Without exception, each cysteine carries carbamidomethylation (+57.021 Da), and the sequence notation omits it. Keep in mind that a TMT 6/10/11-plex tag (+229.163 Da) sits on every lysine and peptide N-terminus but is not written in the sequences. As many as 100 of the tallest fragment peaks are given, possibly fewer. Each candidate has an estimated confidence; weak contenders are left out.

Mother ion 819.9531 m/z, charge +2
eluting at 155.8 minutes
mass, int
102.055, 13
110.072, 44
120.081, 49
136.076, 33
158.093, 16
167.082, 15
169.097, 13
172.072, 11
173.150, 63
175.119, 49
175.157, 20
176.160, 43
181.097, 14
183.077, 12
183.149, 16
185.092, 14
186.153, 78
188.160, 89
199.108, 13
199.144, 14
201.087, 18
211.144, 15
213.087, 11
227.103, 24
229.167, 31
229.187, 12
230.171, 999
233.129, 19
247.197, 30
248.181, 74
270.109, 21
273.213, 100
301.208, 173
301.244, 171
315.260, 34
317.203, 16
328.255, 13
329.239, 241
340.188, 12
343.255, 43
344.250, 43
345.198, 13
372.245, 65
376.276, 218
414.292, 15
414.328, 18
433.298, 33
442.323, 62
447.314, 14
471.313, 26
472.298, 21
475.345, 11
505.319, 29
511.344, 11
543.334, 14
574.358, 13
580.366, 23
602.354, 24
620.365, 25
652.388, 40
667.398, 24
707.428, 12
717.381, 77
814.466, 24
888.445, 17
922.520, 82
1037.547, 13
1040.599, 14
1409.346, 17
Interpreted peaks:
376.276 y1
505.319 y2
652.388 y3
922.520 y6
1037.547 y7
329.239 b1
442.323 b2
602.354 b3
717.381 b4
888.445 b6
301.244 a1
414.328 a2
574.358 a3
102.055 immonium E
120.081 immonium F
230.171 intact tag
First choice: VLCN[Deamidated]GNVFEK (prob. 0.99)
Monoisotopic mass: 1637.8853 Da
Error: +3.9 ppm
Bonds covered: 8 of 9
Source protein: coproporphyrinogen oxidase (CPO, R1BIJ4)
Protein positions: 122-131
Species: Emiliania huxleyi
Order taken from the database: G5-N6

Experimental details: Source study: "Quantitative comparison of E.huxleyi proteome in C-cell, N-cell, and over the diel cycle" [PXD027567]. The biological material was derived from Emiliania huxleyi. The enzyme used for digestion was trypsin. Recorded with HCD fragmentation (instrument: Q Exactive HF).